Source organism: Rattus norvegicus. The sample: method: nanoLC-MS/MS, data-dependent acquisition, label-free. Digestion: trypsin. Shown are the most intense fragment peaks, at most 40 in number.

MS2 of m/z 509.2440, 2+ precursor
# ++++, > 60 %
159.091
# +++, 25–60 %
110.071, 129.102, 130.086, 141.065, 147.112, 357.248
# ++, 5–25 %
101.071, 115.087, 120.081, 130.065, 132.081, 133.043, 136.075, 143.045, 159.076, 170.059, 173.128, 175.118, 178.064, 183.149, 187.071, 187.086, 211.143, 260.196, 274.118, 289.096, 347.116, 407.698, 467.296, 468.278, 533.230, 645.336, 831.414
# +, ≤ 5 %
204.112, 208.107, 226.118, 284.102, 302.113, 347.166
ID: ADWC(+57.02)QPLK [99%]
Formula: C45H68N12O13S; Calculated mass: 1016.4750 Da; Precursor mass error: -1.5 ppm; Share of listed intensity explained: 67%; Bond coverage: 5 of 7; Order not shown by the fragments: A1-D2, C4-Q5
Fragment matches:
147.11: y1
260.20: y2
357.25: y3
645.34: y5
831.41: y6
187.07: b2
129.10: y1-18
130.09: y1-17
467.30: y4-18
468.28: y4-17
407.70: y6-17^2
159.08: a2
183.15: int(PL-28)
211.14: int(PL)
226.12: int(QP)
274.12: int(DW-28)
289.10: int(C(+57.02)Q)
302.11: int(DW)
347.12: int(WC(+57.02))
101.07: imm. Q
133.04: imm. C(cam)
159.09: imm. W